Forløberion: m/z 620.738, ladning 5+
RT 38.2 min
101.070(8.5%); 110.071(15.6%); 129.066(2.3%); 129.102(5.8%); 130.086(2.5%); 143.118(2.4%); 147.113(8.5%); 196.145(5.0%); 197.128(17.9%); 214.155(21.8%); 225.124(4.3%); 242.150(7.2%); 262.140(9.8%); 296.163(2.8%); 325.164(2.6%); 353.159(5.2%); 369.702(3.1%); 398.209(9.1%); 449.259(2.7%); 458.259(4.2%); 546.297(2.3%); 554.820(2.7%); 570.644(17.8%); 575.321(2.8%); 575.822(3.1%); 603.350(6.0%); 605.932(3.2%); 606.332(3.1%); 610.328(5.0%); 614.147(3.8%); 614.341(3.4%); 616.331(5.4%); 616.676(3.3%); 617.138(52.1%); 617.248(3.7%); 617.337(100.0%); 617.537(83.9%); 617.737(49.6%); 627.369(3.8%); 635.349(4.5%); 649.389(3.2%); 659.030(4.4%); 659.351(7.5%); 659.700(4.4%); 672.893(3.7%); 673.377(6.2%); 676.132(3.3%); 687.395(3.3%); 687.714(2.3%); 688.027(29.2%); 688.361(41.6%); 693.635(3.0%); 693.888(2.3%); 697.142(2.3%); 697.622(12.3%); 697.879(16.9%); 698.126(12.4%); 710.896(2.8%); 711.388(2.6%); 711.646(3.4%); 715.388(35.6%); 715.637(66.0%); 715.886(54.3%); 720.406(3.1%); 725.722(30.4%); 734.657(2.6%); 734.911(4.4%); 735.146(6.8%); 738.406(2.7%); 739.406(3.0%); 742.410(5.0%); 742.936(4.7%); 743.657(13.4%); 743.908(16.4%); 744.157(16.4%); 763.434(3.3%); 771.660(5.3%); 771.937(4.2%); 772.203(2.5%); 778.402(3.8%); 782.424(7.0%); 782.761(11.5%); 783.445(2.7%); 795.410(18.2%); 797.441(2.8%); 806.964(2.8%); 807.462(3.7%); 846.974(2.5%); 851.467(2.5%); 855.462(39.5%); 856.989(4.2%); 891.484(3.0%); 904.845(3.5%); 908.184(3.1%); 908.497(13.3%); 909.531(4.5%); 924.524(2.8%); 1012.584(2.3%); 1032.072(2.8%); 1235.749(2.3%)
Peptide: QLASRAQGLLSAGHPEGEQIIRLQGQVDK (high)
Chemical formula: C132H223N43O43
Monoisotopic mass: 3098.6585 Da
Matched intensity: 57%
Bond coverage: 10 of 28
Protein match: Spectrin beta chain, erythrocytic (SPTB, P11277)
Observed mass: 3098.654 Da
Ion assignments: 101.070 -> a1 | 110.071 -> H immonium | 129.102 -> y1-H2O | 130.086 -> y1-NH3 | 147.113 -> y1 | 214.155 -> a2 | 225.124 -> b2-NH3 | 242.150 -> b2 | 262.140 -> y2 | 296.163 -> b3-NH3 | 353.159 -> SAGH internal | 369.702 -> b7-NH3++ | 398.209 -> b8-NH3++ | 570.644 -> y15+++ | 610.328 -> b6-NH3 | 616.331 -> y16+++ | 617.138 -> parent-H2O^5 | 617.337 -> parent-NH3^5 | 617.537 -> parent-NH3^5 isotope | 617.737 -> parent-NH3^5 2nd isotope | 649.389 -> y11++ | 688.027 -> y19+++ | 688.361 -> y19+++ isotope | 725.722 -> y20+++ | 742.410 -> y13++ | 782.424 -> y22+++ | 782.761 -> y22+++ isotope | 795.410 -> b8-NH3 | 855.462 -> y15++ | 908.497 -> b9-NH3

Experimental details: This sample is of Homo sapiens origin. Digested with trypsin. The fragmentation method was HCD.